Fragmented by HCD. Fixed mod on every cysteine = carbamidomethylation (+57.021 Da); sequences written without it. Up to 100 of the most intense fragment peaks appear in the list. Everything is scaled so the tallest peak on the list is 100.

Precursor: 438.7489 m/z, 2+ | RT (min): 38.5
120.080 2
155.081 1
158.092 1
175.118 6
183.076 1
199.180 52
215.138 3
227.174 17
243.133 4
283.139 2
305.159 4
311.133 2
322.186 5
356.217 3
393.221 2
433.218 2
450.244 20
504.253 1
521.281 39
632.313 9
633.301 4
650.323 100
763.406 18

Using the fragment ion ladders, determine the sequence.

Precursor (2+) at m/z 438.7489: neutral mass 875.483 Da.

Series: y; read from: C-terminus; start: water plus a proton (19.018):
y1 175.118: +156.100 = R
y2 322.186: +147.068 = F
y3 393.221: +71.035 = A
y4 450.244: +57.023 = G
y5 521.281: +71.037 = A
y6 650.323: +129.042 = E
y7 763.406: +113.083 = L/I
Delta mass, final y ion to intact peptide (MH+): 113.08 = L/I

b series, reading in from the N-terminus, initial value a proton (1.007):
b2 227.174: +226.167 = maybe L/I + L/I
b3 356.217: +129.043 = E

Match = LLEAGAFR, mass (calc.) = 875.487 Da. Caveat: nothing in these steps tells L from I.

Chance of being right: 99%
What each peak is: 650.323 (y6), 199.180 (a2), 521.281 (y5), 450.244 (y4), 763.406 (y7), 227.174 (b2), 632.313 (y6-18), 175.118 (y1), 322.186 (y2), 243.133 (internal-LE), 305.159 (y2-17), 633.301 (y6-17), 215.138 (internal-LE-28), 356.217 (b3), 120.080 (immonium F), 393.221 (y3), 433.218 (y4-17), 158.092 (y1-17), 504.253 (y5-17)